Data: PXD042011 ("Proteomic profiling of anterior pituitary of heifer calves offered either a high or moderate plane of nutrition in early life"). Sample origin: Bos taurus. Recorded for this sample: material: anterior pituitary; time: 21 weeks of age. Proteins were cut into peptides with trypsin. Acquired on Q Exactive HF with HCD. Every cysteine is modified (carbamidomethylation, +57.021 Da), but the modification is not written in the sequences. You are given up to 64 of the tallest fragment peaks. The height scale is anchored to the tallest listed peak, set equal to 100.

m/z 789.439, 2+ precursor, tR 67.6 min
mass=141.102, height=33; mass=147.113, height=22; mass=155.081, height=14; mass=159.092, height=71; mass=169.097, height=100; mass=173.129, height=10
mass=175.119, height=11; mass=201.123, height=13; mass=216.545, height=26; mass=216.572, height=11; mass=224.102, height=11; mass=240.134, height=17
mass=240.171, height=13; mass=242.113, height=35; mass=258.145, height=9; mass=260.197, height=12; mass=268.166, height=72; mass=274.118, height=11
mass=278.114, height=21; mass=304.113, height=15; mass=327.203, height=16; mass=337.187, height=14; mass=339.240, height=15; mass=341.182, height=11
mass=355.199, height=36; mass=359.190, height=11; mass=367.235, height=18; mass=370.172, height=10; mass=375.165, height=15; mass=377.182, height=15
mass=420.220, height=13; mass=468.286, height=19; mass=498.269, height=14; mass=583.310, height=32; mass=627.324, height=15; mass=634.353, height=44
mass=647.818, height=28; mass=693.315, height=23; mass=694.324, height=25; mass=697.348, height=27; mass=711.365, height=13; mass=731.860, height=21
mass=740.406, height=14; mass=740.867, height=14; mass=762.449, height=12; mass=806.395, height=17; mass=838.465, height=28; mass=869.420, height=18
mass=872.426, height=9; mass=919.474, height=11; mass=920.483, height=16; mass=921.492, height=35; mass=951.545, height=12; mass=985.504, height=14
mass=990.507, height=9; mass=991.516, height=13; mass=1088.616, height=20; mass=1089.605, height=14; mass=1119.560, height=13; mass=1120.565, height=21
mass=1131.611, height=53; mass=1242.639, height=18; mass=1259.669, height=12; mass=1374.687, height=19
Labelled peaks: [(147.11, "y1 +K"), (260.20, "y2 +L"), (838.47, "y8"), (951.55, "y9 +I"), (1088.62, "y10 +H"), (278.11, "b3 +GGY"), (377.18, "b4 +V"), (627.32, "b6 +LH"), (740.41, "b7 +I")]
Candidate peptides: {"GGYVLHIGTLYGSLK": "90%"}
Calculated mass: 1576.8613 Da; Intensity explained: 12%; Cleavages seen: 7 of 14; Stretches of unproven order: G1-Y3, G8-S13
Probably mixed in: KINNAHTIGCNAVSWAPAVVPGSLIDQPSGQKPNYIK (5+, m/z 789.81): y5 634.35, y6 762.45, y10 1131.61, y11 1259.67